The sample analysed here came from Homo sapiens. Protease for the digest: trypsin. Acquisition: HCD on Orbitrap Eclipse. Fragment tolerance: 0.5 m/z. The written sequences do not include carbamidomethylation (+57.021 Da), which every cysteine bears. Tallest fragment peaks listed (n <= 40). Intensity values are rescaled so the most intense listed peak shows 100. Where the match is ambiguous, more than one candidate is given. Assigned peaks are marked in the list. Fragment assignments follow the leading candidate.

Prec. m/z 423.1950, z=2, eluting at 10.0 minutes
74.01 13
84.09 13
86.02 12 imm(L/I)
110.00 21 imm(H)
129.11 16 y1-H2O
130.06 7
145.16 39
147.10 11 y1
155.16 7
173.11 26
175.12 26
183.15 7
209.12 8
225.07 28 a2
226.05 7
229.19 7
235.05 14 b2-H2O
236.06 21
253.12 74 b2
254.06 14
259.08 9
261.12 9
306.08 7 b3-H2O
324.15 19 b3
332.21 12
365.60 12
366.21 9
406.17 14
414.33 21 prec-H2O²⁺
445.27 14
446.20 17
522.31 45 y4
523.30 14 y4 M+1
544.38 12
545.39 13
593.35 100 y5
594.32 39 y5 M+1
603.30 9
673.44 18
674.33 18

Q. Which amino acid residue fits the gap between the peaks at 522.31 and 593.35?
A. Difference 71.04, in line with alanine (A) (residue mass 71.04).

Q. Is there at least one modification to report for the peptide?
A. Yes. The peptide carries the following: oxidation on M5.

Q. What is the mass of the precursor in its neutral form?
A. With 1.00728 as the proton mass, (m/z − 1.00728) × 2 = 844.375 Da.

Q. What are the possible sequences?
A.
1. DHADM[Oxidation]LK (confidence 0.98)